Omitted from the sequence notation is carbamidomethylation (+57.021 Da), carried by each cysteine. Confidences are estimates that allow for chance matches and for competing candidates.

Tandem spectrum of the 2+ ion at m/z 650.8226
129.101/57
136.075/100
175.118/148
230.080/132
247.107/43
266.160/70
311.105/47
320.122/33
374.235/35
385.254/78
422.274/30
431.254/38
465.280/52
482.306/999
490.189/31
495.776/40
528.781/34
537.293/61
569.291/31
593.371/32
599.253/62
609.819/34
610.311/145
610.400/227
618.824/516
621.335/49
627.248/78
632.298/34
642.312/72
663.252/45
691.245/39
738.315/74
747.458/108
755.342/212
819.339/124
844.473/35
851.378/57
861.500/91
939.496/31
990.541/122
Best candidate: YM[Oxidation]ENHKPPIR
Certainty: 99%
Precursor mass error: -6.7 ppm
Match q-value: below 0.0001
Protein's organism: Flavobacterium johnsoniae
Observed mass: 1299.631 Da
Stretches of unproven order: P8-I9
Annotated peaks: imm(Y) = 136.08, y1 = 175.12, b2-CH4SO = 247.11, int(HK) = 266.16, b2 = 311.11, y6²⁺ = 374.24, y3 = 385.25, y7²⁺ = 431.25, y4-NH3 = 465.28, y4 = 482.31, b4-CH4SO = 490.19, y8²⁺ = 495.78, y9-CH4SO²⁺ = 537.29, y9²⁺ = 569.29, y5-NH3 = 593.37, y5 = 610.40, parent-CH4SO²⁺ = 618.82, b5-CH4SO = 627.25, parent-NH3²⁺ = 642.31, a5 = 663.25, b5 = 691.25, y6 = 747.46, b6-CH4SO = 755.34, b6 = 819.34, y7-NH3 = 844.47, y7 = 861.50, y8 = 990.54

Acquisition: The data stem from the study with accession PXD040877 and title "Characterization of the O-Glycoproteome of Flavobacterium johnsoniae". Sample from Flavobacterium johnsoniae UW101. The sample: strain: UW101; material: soluble fraction; extract: SDS-PAGE gel bands, trypsin digest. Proteolytic enzyme: trypsin. The instrument used was Orbitrap Fusion Lumos.